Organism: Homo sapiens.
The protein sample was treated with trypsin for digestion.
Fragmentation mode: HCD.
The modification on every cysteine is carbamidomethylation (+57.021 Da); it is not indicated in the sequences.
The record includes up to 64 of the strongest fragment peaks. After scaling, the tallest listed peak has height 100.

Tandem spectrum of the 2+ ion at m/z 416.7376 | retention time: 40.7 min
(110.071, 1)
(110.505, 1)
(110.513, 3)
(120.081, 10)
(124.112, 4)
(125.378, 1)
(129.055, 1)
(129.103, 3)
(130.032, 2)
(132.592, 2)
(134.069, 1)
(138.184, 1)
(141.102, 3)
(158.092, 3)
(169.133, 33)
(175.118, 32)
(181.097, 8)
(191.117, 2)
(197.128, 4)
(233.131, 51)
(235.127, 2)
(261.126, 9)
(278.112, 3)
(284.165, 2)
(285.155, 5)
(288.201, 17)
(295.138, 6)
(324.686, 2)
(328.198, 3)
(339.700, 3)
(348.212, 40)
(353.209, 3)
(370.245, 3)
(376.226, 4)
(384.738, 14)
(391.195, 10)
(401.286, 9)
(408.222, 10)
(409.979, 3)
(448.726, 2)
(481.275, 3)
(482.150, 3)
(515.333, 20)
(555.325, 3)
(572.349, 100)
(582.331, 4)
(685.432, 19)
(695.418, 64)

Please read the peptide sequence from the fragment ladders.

Precursor record: m/z 416.7376 | charge 2+ | neutral mass 831.461 Da.

Reading the y ions from the C-terminus, with water plus a proton (19.018) as the start:
y1 175.118: +156.100 = R
y2 288.201: +113.083 = L/I
y3 401.286: +113.085 = L/I
y4 515.333: +114.047 = N
y5 572.349: +57.016 = G
y6 685.432: +113.083 = L/I
Final y -> MH+: 147.04 = M(+15.99)

The spectrum matches M[+15.9949]LGNLLR, whose calculated mass is 831.464 Da. The steps do not tell L from I, so the letters chosen there are not shown by the ladders.

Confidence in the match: confident
Assigned peaks: 158.092 -> y(1)-NH3, 175.118 -> y(1), 197.128 -> b(2)-CH4SO, 233.131 -> a(2), 261.126 -> b(2), 285.155 -> LGN internal, 288.201 -> y(2), 384.738 -> precursor-CH4SO^2+, 401.286 -> y(3), 408.222 -> precursor-NH3^2+, 481.275 -> b(5)-CH4SO, 515.333 -> y(4), 555.325 -> y(5)-NH3, 572.349 -> y(5), 685.432 -> y(6)